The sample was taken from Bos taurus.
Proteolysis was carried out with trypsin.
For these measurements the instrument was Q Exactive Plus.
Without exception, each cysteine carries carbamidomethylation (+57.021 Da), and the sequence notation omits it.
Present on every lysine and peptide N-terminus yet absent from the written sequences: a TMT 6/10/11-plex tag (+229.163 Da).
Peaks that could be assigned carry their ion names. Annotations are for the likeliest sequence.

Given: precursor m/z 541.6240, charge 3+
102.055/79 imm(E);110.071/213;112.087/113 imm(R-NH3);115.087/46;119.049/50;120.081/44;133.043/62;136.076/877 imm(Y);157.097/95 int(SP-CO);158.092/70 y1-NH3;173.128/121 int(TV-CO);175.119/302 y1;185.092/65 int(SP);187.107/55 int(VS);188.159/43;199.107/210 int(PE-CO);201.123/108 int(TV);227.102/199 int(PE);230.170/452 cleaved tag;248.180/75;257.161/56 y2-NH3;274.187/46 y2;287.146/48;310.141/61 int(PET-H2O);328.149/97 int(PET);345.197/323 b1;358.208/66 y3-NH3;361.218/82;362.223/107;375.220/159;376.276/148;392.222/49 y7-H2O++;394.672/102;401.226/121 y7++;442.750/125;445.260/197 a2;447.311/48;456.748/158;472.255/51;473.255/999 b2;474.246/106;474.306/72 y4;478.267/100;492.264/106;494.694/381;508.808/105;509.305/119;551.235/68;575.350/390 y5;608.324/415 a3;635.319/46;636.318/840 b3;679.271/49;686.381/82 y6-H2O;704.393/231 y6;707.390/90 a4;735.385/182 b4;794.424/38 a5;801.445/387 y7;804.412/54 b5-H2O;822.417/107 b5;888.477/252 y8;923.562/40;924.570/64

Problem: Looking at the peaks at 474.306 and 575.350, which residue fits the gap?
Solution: Subtraction gives 101.044, which matches the residue mass of threonine (T) (101.048).

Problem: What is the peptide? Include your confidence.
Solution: {"DQYVSPETVTVR": "99%"}

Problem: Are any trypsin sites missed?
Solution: Zero missed sites.

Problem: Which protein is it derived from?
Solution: Sushi domain-containing protein (G3N0S9), residues 100 to 111.

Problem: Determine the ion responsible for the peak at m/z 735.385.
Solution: m/z: 735.385 | Ion: b4 | Description: the first 4 residues (DQYV), charge 1+